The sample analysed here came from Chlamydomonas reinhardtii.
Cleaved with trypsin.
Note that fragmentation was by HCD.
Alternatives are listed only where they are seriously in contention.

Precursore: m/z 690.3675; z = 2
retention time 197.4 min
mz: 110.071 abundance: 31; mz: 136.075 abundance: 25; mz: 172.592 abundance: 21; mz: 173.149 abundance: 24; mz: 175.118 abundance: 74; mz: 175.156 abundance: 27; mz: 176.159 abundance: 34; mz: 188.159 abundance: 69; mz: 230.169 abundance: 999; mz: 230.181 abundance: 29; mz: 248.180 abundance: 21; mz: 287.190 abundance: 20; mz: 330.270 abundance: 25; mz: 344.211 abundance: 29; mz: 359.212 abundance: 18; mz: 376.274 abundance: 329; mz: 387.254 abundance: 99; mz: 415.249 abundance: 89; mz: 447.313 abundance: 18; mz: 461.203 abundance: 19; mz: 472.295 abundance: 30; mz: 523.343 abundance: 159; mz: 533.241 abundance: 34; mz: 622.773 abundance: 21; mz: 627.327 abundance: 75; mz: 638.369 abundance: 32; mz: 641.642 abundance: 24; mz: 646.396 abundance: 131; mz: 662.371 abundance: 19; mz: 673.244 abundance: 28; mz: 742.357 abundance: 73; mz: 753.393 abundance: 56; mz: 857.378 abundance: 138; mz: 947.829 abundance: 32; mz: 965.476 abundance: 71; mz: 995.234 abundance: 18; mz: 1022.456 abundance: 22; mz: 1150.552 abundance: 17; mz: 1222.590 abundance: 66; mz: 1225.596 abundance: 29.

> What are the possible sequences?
{"[+229.1629]-GGAPDDDFK[+229.1629]": "99%"}

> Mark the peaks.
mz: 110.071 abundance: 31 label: unassigned; mz: 136.075 abundance: 25 label: unassigned; mz: 172.592 abundance: 21 label: unassigned; mz: 173.149 abundance: 24 label: unassigned; mz: 175.118 abundance: 74 label: unassigned; mz: 175.156 abundance: 27 label: unassigned; mz: 176.159 abundance: 34 label: unassigned; mz: 188.159 abundance: 69 label: unassigned; mz: 230.169 abundance: 999 label: tag ion; mz: 230.181 abundance: 29 label: unassigned; mz: 248.180 abundance: 21 label: unassigned; mz: 287.190 abundance: 20 label: b1; mz: 330.270 abundance: 25 label: unassigned; mz: 344.211 abundance: 29 label: b2; mz: 359.212 abundance: 18 label: unassigned; mz: 376.274 abundance: 329 label: y1; mz: 387.254 abundance: 99 label: a3; mz: 415.249 abundance: 89 label: b3; mz: 447.313 abundance: 18 label: unassigned; mz: 461.203 abundance: 19 label: unassigned; mz: 472.295 abundance: 30 label: unassigned; mz: 523.343 abundance: 159 label: y2; mz: 533.241 abundance: 34 label: unassigned; mz: 622.773 abundance: 21 label: unassigned; mz: 627.327 abundance: 75 label: b5; mz: 638.369 abundance: 32 label: y3; mz: 641.642 abundance: 24 label: unassigned; mz: 646.396 abundance: 131 label: unassigned; mz: 662.371 abundance: 19 label: unassigned; mz: 673.244 abundance: 28 label: unassigned; mz: 742.357 abundance: 73 label: b6; mz: 753.393 abundance: 56 label: y4; mz: 857.378 abundance: 138 label: b7; mz: 947.829 abundance: 32 label: unassigned; mz: 965.476 abundance: 71 label: y6; mz: 995.234 abundance: 18 label: unassigned; mz: 1022.456 abundance: 22 label: unassigned; mz: 1150.552 abundance: 17 label: unassigned; mz: 1222.590 abundance: 66 label: unassigned; mz: 1225.596 abundance: 29 label: unassigned.

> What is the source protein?
Uncharacterized protein (CHLRE_05g234640v5, A0A2K3DSM6), residues 1494 to 1502.

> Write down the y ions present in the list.
y1, y2, y3, y4 and y6.

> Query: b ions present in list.
b1, b2, b3, b5, b6 and b7.

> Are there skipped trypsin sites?
No, none.